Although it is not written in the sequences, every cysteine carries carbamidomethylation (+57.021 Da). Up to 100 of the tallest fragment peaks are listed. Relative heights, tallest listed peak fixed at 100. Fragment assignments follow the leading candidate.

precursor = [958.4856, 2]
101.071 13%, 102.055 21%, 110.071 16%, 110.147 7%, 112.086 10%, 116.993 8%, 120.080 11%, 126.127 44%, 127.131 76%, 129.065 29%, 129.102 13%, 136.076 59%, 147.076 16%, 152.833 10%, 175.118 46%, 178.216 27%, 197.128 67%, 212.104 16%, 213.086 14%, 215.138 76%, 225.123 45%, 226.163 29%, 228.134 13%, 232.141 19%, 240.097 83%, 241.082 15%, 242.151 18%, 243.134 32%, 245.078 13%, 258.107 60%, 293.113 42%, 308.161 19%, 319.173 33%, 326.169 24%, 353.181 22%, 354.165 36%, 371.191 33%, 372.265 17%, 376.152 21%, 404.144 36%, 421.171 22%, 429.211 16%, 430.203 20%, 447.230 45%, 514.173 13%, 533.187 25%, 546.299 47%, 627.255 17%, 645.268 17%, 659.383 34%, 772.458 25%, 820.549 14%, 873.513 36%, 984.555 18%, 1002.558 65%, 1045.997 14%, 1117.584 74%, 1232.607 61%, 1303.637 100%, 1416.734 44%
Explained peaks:
ion	m/z
y1	175.118
y2	232.141
y3	319.173
y4	447.230
y5	546.299
y6	659.383
y7	772.458
y8	873.513
y9	1002.558
y10	1117.584
y11	1232.607
y12	1303.637
y13	1416.734
b2	243.134
y4-NH3	430.203
y9-H2O	984.555
b2-H2O	225.123
b3-H2O	354.165
a1	102.055
a2	215.138
int VQ	228.134
int EQ-H2O	240.097
int QL	242.151
int DE	245.078
int EQ	258.107
int LEQ-H2O	353.181
int LEQ	371.191
Imm-Q	101.071
Imm-R-NH3	112.086
Best match: ELEQLADDETLLVQSGR
Confidence in the match: 0.98
Modified residues: none
Elemental formula: C80H134N22O32
Precursor mass error: +1.7 ppm
Explained intensity: 60%
From protein: Urocanate hydratase (hutU, A0AA45R2I7)

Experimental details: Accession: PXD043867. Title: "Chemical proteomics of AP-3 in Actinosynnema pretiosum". Sampled organism(s): Actinosynnema pretiosum. Sample details: strain: ATCC 31280; material: mycelium cell lysate; genotype: wild type; extract: photoaffinity probe pull-down, streptavidin enrichment; tmt mix: dead-YNE control probe (126) and QG-YNE AP-3 probe (127). The enzyme used for digestion was trypsin. Instrument: Orbitrap Fusion Lumos (fragmentation by HCD).